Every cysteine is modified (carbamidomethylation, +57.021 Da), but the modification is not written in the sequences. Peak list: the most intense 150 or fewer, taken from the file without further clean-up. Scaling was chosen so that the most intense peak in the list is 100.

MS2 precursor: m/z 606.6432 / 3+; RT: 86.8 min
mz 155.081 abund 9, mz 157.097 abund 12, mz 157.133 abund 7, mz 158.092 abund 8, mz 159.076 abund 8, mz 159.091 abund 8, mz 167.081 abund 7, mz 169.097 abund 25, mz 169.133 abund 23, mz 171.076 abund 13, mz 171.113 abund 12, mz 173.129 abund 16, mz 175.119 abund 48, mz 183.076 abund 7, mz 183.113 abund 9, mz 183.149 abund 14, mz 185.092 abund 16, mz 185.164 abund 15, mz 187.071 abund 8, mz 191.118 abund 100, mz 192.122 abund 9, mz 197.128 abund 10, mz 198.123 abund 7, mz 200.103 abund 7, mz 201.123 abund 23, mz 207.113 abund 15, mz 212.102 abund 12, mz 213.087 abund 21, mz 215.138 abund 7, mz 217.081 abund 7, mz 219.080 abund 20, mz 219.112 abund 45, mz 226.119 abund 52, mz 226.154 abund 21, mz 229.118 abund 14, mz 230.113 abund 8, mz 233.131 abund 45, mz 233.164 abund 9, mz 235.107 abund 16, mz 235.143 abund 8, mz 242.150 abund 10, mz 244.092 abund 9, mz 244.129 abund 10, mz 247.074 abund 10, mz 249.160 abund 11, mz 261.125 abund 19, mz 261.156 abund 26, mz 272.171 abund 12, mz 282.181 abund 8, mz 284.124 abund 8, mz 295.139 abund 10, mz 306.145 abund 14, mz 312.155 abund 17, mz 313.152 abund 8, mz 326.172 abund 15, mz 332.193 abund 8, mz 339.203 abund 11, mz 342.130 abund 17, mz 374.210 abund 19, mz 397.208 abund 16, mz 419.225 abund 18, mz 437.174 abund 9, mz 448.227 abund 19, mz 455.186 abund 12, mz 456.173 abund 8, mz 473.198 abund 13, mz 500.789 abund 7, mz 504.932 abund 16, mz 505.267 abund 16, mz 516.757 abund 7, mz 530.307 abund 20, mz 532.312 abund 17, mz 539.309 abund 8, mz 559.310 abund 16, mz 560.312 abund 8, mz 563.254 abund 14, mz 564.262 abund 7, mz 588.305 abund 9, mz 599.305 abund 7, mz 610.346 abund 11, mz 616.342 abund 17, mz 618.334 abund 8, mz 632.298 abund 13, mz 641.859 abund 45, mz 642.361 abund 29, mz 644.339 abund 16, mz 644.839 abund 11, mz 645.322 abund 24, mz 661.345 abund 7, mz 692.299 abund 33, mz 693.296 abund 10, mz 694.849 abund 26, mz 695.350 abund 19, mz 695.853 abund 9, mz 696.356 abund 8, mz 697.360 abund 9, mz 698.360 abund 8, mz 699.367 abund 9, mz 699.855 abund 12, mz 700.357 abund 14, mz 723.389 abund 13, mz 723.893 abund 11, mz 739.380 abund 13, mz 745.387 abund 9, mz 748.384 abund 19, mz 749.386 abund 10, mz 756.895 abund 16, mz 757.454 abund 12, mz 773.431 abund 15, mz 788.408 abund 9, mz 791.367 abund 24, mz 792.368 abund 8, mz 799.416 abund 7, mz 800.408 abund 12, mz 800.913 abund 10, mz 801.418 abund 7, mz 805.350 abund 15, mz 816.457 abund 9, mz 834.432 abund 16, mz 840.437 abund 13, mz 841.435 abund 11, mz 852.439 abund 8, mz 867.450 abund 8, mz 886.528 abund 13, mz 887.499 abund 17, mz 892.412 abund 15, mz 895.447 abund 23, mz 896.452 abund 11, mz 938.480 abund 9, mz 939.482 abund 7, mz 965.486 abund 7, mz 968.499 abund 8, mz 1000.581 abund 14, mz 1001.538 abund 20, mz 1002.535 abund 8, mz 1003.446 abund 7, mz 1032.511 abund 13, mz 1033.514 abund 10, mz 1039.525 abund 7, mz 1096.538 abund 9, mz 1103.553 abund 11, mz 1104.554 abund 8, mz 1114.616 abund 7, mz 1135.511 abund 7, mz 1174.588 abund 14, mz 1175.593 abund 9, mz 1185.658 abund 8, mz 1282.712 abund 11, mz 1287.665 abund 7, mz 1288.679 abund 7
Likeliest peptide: AFSPQLAAHFSEISANK
Chance of being right: 99%
Chemical formula: C82H124N22O25
Precursor error: -1.7 ppm
Backbone bonds with an ion: 13 of 16
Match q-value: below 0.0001
Source protein: Peptidyl-dipeptidase, putative (SPO0414, Q5LWC8)
Residues: 92-108
Organism: Ruegeria pomeroyi
Measured neutral mass: 1816.908 Da
Residues the ladder does not order: A1-F2, P4-Q5, N16-K17
Ion assignments:
a2: 191.118
b2: 219.112
y2: 261.156
y8: 895.447
y7: 748.384
y8^2: 448.227
y4: 419.225
a6: 616.342
y5: 532.312
y14^3: 504.932
y14^3 iso1: 505.267
b6: 644.339
y14^2: 756.895
b3: 306.145
b13^2: 700.357
y11: 1174.588
y9: 1032.511
y15^2: 800.408
y13-17^2: 699.855
y8 iso1: 896.452
y10: 1103.553
int(PQL): 339.203
y15^2 iso1: 800.913
y9 iso1: 1033.514
y7 iso1: 749.386
int(SPQ-18): 295.139
y2-17: 244.129
y13-18^2: 699.367
y11 iso1: 1175.593
a2 iso1: 192.122
b7-18: 697.360
int(PQLAAH): 618.334
int(SPQ): 313.152
y3: 332.193
y10 iso1: 1104.554
y15^2 iso2: 801.418
y6: 661.345
y9^2: 516.757
y12 iso1: 1288.679
y12: 1287.665

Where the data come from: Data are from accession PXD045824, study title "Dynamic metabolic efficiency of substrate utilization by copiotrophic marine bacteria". Organisms in this study: Alteromonas macleodii and Ruegeria pomeroyi DSS-3. Experimental condition: strain: DSS-3; material: cells; medium: glucose + acetate. The proteins had been digested by trypsin. The mass spectrometer was Orbitrap Fusion.